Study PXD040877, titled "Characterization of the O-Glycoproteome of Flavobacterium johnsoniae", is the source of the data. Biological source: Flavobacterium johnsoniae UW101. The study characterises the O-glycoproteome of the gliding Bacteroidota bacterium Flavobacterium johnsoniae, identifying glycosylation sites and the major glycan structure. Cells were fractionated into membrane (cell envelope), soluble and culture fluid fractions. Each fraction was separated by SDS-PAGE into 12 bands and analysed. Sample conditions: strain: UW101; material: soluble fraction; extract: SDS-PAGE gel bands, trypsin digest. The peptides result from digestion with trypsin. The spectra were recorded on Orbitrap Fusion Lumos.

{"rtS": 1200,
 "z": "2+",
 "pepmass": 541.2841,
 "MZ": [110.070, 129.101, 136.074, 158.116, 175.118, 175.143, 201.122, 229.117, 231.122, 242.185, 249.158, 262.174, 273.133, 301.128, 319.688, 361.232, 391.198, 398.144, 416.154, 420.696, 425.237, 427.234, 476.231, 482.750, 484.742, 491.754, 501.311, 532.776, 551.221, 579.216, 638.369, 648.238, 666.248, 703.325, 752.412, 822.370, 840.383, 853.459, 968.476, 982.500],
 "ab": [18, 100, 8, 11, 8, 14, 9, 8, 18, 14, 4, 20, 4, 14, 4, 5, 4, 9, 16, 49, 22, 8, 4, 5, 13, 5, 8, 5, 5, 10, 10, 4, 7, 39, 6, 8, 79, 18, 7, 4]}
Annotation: 175.118 (y1 +R), 501.311 (y4 +NIV), 638.369 (y5 +H), 319.688 (y5^2+), 752.412 (y6 +N), 853.459 (y7 +T), 427.234 (y7^2+), 982.500 (y8 +E), 491.754 (y8^2+), 229.117 (b2 +VE), 482.750 (y8-18^2+), 201.122 (a2), 532.776 (p-17^2+), 110.070 (immonium H)
First choice: VETNHNIVR, fairly confident
PTMs: none
Theoretical neutral mass: 1080.5676 Da
Intensity explained: 19%
Cleavages seen: 6 of 8
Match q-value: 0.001
Protein match: Glyoxalase/bleomycin resistance protein/dioxygenase (Fjoh_3191, A5FF04)
Organism: Flavobacterium johnsoniae
Measured neutral mass: 1080.554 Da
Peptide ends: one end was not made by the enzyme
Residues the ladder does not order: N6-V8